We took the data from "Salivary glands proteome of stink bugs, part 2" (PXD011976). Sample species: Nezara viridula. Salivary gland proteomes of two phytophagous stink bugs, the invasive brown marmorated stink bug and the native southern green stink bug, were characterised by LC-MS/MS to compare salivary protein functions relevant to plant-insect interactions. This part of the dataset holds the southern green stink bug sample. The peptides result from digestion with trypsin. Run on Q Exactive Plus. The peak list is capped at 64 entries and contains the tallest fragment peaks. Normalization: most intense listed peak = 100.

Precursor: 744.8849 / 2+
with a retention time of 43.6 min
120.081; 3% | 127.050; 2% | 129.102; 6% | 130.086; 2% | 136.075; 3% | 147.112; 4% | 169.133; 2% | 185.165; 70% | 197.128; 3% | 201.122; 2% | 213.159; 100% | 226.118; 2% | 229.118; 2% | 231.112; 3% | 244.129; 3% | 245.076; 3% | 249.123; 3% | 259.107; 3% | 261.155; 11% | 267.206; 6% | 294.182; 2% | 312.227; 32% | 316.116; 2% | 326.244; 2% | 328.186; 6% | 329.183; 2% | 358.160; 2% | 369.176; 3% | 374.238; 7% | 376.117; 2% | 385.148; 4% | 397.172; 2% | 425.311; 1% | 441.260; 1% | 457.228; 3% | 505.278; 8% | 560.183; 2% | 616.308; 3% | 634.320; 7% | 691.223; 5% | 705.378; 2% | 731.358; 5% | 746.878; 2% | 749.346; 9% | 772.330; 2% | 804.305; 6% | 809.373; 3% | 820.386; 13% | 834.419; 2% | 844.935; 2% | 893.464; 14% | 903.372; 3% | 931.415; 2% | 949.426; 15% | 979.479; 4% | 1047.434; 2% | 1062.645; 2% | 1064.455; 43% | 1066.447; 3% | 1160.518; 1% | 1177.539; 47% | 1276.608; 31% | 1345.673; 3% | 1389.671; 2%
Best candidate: VLVLDEADEMLNK
Conf.: 99%
Intensity explained: 80%; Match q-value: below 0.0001; Protein match: RNA helicase (NEZAVI_LOCUS8937, A0A9P0MJW8); Residues: 173-185; Species: Nezara viridula
Marked peaks: y1-H2O = 129.102; y1-NH3 = 130.086; y1 = 147.112; a2 = 185.165; internal LD-CO = 201.122; b2 = 213.159; internal LD = 229.118; y2-NH3 = 244.129; internal DE = 245.076; y2 = 261.155; b3 = 312.227; internal LVL = 326.244; internal VLD = 328.186; internal LDE = 358.160; y3 = 374.238; internal DEM = 376.117; b4 = 425.311; internal VLDE = 457.228; y4 = 505.278; y5-H2O = 616.308; y5 = 634.320; y6 = 749.346; y7 = 820.386; y8-H2O = 931.415; y8 = 949.426; y9-NH3 = 1047.434; y9 = 1064.455; y10-NH3 = 1160.518; y10 = 1177.539; y11 = 1276.608